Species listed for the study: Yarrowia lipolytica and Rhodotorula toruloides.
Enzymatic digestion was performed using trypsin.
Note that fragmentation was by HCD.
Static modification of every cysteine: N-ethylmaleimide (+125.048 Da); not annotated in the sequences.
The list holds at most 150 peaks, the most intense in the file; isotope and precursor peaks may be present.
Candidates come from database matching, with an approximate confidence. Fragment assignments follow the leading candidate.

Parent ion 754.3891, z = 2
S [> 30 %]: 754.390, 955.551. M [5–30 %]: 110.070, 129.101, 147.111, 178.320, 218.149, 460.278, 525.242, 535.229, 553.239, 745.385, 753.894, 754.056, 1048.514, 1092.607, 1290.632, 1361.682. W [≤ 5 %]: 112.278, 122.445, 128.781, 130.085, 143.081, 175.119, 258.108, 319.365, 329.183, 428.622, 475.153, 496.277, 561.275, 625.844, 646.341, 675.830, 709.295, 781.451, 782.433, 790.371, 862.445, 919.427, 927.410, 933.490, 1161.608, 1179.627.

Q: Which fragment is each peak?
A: y1 at 147.111 | y2 at 218.149 | y4 at 460.278 | y6 at 646.341 | y9 at 955.551 | y10 at 1092.607 | y11 at 1179.627 | y12²⁺ at 625.844 | b2 at 143.081 | b3 at 258.108 | b6 at 553.239 | b9 at 862.445 | b10 at 933.490 | b11 at 1048.514 | b12 at 1161.608 | b13 at 1290.632 | b14 at 1361.682 | y1-H2O at 129.101 | y1-NH3 at 130.085 | y3-H2O at 329.183 | b6-H2O at 535.229 | a6 at 525.242 | p-H2O²⁺ at 745.385 | p²⁺ at 754.390 | internal PLVAD at 496.277 | immonium H at 110.070

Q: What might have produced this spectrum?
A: AADASHPLVADLEAK (0.99)

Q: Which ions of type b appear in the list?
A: b2, b3, b6, b9, b10, b11, b12, b13 and b14.

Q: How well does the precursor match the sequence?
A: The theoretical value, m/z 754.3912, yields a relative error of -2.8 ppm.

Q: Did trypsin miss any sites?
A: Count: 0.

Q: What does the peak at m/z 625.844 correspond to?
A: The ion y12²⁺ accounts for m/z 625.844: the last 12 residues (ASHPLVADLEAK), charge 2+.